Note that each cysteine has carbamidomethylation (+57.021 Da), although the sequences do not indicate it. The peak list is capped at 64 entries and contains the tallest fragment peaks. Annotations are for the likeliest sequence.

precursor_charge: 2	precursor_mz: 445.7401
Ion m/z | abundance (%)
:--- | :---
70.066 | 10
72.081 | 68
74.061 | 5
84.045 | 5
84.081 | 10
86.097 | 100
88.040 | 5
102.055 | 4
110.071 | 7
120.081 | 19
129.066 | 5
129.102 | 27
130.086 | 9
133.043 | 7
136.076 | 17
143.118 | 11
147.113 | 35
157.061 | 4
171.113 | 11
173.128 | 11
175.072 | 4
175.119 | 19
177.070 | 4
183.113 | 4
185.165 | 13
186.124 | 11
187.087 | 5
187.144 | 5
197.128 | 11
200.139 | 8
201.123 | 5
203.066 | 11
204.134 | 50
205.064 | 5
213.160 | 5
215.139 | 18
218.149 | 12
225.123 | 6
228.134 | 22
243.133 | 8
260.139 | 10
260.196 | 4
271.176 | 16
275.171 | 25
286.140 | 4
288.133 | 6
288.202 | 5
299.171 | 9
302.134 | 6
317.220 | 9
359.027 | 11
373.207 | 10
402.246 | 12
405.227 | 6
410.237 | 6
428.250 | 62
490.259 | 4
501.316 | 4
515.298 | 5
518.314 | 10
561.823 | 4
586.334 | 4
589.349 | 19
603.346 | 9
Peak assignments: 175.119 (y1), 405.227 (y3), 518.314 (y4), 589.349 (y5), 203.066 (b2), 302.134 (b3), 175.072 (a2), 286.140 (internal-DVA), 72.081 (immonium V), 86.097 (immonium L/I), 88.040 (immonium D)
Likeliest peptide: SDVALMVR
Confidence: almost certain
Calculated mass: 889.4691 Da
Precursor mass error: -3.9 ppm
Intensity explained: 29%
Backbone bonds with an ion: 5 of 7
Protein: TOG domain-containing protein (PSYICH_LOCUS787, A0A9P0G645)
Protein positions: 1432-1439
Organism: Psylliodes chrysocephalus
Neutral mass: 889.466 Da

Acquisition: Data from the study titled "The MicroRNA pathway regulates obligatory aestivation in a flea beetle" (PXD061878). organism=Psylliodes chrysocephalus. Sample details: material: whole body, adult females (pool of 4). The proteins underwent trypsin digestion. Data were collected with HCD fragmentation on Q Exactive.